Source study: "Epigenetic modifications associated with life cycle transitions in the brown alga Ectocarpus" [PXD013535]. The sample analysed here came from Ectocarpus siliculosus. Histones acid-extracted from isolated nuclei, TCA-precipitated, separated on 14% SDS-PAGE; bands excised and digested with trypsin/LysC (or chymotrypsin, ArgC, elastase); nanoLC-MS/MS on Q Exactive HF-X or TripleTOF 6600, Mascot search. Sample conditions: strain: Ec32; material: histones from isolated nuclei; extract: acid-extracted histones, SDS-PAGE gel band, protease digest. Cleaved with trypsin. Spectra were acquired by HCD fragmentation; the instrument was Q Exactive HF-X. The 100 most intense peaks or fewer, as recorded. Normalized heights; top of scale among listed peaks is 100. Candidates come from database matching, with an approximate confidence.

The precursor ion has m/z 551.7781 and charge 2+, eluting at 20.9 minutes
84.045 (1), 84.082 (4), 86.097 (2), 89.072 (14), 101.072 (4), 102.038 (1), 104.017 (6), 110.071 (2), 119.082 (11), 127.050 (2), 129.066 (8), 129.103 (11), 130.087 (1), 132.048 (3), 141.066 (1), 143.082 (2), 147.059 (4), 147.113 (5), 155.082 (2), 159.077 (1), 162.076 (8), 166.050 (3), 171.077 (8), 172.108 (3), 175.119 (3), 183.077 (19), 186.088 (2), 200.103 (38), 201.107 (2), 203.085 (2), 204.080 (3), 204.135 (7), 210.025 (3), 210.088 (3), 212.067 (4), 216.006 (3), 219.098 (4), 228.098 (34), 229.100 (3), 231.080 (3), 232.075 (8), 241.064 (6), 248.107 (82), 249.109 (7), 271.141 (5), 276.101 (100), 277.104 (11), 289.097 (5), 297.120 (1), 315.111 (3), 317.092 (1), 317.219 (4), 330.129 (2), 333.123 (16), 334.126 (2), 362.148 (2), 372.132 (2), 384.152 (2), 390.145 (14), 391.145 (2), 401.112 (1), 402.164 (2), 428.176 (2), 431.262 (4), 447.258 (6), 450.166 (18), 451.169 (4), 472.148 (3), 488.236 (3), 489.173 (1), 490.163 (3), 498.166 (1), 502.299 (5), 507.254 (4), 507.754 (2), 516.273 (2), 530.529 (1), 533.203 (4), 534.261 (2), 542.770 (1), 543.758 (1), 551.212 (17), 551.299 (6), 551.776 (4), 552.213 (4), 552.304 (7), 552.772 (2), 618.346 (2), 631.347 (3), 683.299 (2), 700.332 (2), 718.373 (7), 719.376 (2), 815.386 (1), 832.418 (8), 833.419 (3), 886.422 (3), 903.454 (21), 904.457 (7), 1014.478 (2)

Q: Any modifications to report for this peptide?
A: No modification to report.

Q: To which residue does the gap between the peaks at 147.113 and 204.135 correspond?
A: Peak-to-peak difference 57.022; matches glycine (G), residue mass 57.021.

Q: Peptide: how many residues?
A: Peptide length = 11 residues.

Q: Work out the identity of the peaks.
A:
m/z 200.103: b2+
m/z 903.454: y9+
m/z 183.077: b2-NH3+
m/z 129.103: y1-H2O+
m/z 832.418: y8+
m/z 904.457: y9+ iso1
m/z 718.373: y7+
m/z 204.135: y2+
m/z 502.299: y5+
m/z 147.113: y1+
m/z 271.141: b3+
m/z 551.776: prec++
m/z 317.219: y3+
m/z 431.262: y4+
m/z 84.082: imm. K-NH3
m/z 507.254: y10-H2O++
m/z 101.072: imm. Q
m/z 631.347: y6+
m/z 172.108: a2+
m/z 886.422: y9-NH3+
m/z 833.419: y8+ iso1
m/z 507.754: y10-H2O++ iso1
m/z 1014.478: y10-NH3+
m/z 719.376: y7+ iso1
m/z 201.107: b2+ iso1
m/z 86.097: imm. L/I
m/z 402.164: internal-ANSE
m/z 542.770: prec-H2O++
m/z 815.386: y8-NH3+
m/z 130.087: y1-NH3+
m/z 84.045: imm. E-H2O

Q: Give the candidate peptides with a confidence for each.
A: AQANSEANLGK
Reliability: confident